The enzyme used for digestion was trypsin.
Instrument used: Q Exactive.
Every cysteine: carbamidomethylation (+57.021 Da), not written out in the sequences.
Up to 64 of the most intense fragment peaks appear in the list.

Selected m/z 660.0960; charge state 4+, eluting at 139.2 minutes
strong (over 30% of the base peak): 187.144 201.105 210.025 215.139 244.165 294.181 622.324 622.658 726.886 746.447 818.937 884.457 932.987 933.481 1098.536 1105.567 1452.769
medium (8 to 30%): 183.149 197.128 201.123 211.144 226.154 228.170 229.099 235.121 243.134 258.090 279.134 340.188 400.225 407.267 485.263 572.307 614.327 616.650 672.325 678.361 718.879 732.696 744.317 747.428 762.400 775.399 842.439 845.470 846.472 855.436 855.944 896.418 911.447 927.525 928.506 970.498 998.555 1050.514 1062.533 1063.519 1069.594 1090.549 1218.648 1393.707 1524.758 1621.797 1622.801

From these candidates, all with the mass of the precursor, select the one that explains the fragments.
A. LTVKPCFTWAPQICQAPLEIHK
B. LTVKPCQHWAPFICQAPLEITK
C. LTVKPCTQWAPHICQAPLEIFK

It is C, LTVKPCTQWAPHICQAPLEIFK. For the b and y ions, the match counts are 4 for A, 4 for B and 15 for C.

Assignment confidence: secure
Peak identities: {"a2": 187.144, "b2-H2O": 197.128, "b2": 215.139, "y2": 294.181, "int(PLE)": 340.188, "y3": 407.267, "y11++": 678.361, "y12++": 726.886, "y18+++": 732.696, "int(PCTQWA)": 744.317, "y6": 746.447, "y13++": 762.400, "y19+++": 775.399, "y14++": 855.436, "y14++ M+1": 855.944, "b8-NH3": 911.447, "y8-H2O": 927.525, "b8": 928.506, "y18++": 1098.536, "y9": 1105.567, "y10": 1218.648, "y12": 1452.769}